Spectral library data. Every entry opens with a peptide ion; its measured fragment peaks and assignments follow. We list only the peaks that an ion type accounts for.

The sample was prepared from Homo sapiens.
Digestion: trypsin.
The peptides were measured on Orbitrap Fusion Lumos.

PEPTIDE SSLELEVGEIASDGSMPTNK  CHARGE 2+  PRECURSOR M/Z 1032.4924
<pre>
- 1647.794 7 y(16)
- 1535.715 12 y(15) iso1
- 1534.710 11 y(15)
- 1405.657 23 y(14)
- 1306.591 44 y(13)
- 1249.563 10 y(12)
- 1120.521 13 y(11)
- 1007.445 37 y(10)
- 944.443 7 b(9)
- 936.414 20 y(9)
- 849.390 10 y(8)
- 758.394 12 b(7)
- 734.351 24 y(7)
- 659.320 10 b(6)
- 641.318 10 b(6)-H2O
- 590.305 9 y(5)
- 530.280 10 b(5)
- 512.274 12 b(5)-H2O
- 459.256 100 y(4)
- 442.233 7 y(4)-NH3
- 441.245 13 y(4)-H2O
- 417.198 22 b(4)
- 399.186 6 b(4)-H2O
- 362.205 8 y(3)
- 356.217 7 LEL internal
- 330.165 8 SLE internal
- 313.148 6 PTN internal
- 312.153 9 SLE-H2O internal
- 270.145 22 b(3)-H2O
- 261.156 9 y(2)
- 243.134 27 LE internal
- 225.123 7 LE-H2O internal
- 215.138 8 LE-CO internal
</pre>
Certainty: 99%

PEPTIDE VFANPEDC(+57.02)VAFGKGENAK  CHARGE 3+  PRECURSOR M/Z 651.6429
<pre>
- 1521.712 11 y(14)
- 1295.602 19 y(12)
- 1180.578 12 y(11)
- 1020.541 9 y(10)
- 921.478 33 y(9)
- 853.893 17 y(16)^2
- 850.440 21 y(8)
- 818.374 14 y(15)^2
- 761.353 100 y(14)^2
- 752.847 11 y(14)-NH3^2
- 703.373 18 y(7)
- 672.263 7 PEDC(+57.02)VA internal
- 648.308 12 y(12)^2
- 646.353 5 y(6)
- 601.229 11 PEDC(+57.02)V internal
- 518.256 17 y(5)
- 502.159 9 PEDC(+57.02) internal
- 456.169 5 NPED internal
- 342.129 19 PED internal
- 341.146 7 NPE internal
- 333.155 7 FAN internal
- 318.181 14 b(3)
- 247.144 50 b(2)
- 227.102 10 PE internal
- 219.149 83 a(2)
- 219.112 5 FA internal
- 199.107 9 PE-CO internal
- 186.087 7 AN internal
</pre>
Certainty: 99%

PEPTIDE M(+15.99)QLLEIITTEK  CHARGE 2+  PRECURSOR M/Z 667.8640
<pre>
- 1187.680 7 y(10)
- 1170.658 12 y(10)-NH3
- 1059.628 64 y(9)
- 946.543 100 y(8)
- 928.530 7 y(8)-H2O
- 833.459 71 y(7)
- 815.450 11 y(7)-H2O
- 744.395 8 b(6)
- 704.418 30 y(6)
- 635.865 9 precursor-CH4SO^2
- 631.313 9 b(5)
- 591.335 33 y(5)
- 502.270 8 b(4)
- 478.251 59 y(4)
- 469.302 10 LLEI internal
- 389.186 78 b(3)
- 377.203 24 y(3)
- 371.175 7 b(3)-H2O
- 356.219 25 LLE internal
- 325.187 25 b(3)-CH4SO
- 276.156 13 y(2)
- 276.101 78 b(2)
- 259.075 25 b(2)-NH3
- 258.145 13 y(2)-H2O
- 258.091 6 b(2)-H2O
- 243.134 14 LE internal
- 227.175 7 LL internal
- 215.139 9 IT internal
- 212.103 19 b(2)-CH4SO
- 199.180 5 LL-CO internal
- 147.113 16 y(1)
- 130.086 7 y(1)-NH3
- 129.102 11 y(1)-H2O
</pre>
Certainty: 99%

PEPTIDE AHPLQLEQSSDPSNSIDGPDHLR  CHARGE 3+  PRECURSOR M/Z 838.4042
<pre>
- 1307.654 52 y(12)
- 1290.639 23 y(12)-NH3
- 1210.582 12 y(11)
- 1206.590 34 b(11)
- 1123.559 12 y(10)
- 1106.552 13 y(10)-NH3
- 1105.566 11 y(10)-H2O
- 1091.543 11 b(10)
- 1009.520 32 y(9)
- 922.472 18 y(8)
- 809.400 55 y(7)
- 789.428 13 b(7)
- 694.370 97 y(6)
- 660.385 17 b(6)
- 654.329 24 y(12)^2
- 637.346 10 y(5)
- 581.335 16 PLQLE internal
- 547.298 11 b(5)
- 452.288 10 PLQL internal
- 425.265 40 y(3)
- 386.169 12 PSNS internal
- 339.205 46 PLQ internal
- 229.120 14 ID internal
- 216.097 8 QS internal
- 211.143 9 PL internal
- 209.104 100 b(2)
- 201.124 14 SI internal
- 185.093 10 PS internal
- 183.149 7 PL-CO internal
- 181.109 28 a(2)
- 175.119 23 y(1)
</pre>
Certainty: 99%